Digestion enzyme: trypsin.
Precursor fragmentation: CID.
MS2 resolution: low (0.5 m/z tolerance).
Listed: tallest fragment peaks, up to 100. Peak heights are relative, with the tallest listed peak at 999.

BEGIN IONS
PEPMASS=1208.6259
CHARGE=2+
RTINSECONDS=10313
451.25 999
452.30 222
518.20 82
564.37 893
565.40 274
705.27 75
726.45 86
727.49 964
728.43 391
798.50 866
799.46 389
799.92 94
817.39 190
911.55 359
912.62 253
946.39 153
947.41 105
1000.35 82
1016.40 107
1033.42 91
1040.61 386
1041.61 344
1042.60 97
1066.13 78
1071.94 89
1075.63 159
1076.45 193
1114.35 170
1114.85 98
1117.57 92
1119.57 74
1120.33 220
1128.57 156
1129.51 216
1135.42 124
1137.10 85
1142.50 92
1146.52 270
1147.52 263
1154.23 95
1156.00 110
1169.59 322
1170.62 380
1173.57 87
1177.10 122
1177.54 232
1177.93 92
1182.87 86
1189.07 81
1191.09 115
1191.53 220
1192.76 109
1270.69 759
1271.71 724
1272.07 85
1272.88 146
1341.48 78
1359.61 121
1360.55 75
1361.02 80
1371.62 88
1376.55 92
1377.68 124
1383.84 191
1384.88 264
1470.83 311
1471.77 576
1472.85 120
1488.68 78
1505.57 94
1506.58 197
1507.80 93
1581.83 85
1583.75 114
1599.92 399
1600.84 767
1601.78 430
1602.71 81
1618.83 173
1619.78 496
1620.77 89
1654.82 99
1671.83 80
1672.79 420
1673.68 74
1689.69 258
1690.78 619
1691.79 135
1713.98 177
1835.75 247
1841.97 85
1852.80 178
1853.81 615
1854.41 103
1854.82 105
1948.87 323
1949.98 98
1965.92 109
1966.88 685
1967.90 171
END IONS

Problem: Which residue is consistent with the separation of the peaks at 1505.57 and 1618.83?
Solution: For a gap of 113.26, the match is leucine or isoleucine (L/I), with residue mass 113.08.

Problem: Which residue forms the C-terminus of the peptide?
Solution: Lysine [K].

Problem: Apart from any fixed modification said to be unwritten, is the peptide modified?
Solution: Yes. The peptide carries the following: oxidation on M5 and a TMTpro tag on K18.

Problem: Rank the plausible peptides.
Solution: ADLEM[+15.9949]QIESLTEELAYLK[+304.2071], probability 99%

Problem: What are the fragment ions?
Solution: {"y1": 451.25, "y3": 727.49, "y2": 564.37, "y4": 798.50, "y8": 1270.69, "y8 M+1": 1271.71, "y11": 1599.92, "y3 M+1": 728.43, "y4 M+1": 799.46, "y6": 1040.61, "y5": 911.55, "b17-NH3": 1948.87, "y7": 1169.59, "y10": 1470.83, "y2 M+1": 565.40, "b10": 1146.52, "b15": 1689.69, "y5 M+1": 912.62, "b16-NH3": 1835.75, "y1 M+1": 452.30, "b10-NH3": 1129.51, "y9": 1383.84, "b7": 817.39, "b16": 1852.80, "b14": 1618.83, "b10-H2O": 1128.57, "b8": 946.39, "b12-NH3": 1359.61, "b17": 1965.92, "b9-NH3": 1016.40, "b8 M+1": 947.41, "b17-NH3 M+1": 1949.98, "b13": 1505.57, "b12": 1376.55, "b9": 1033.42, "y11-H2O": 1581.83, "b15-H2O": 1671.83, "b13-NH3": 1488.68, "b12-NH3 M+1": 1360.55}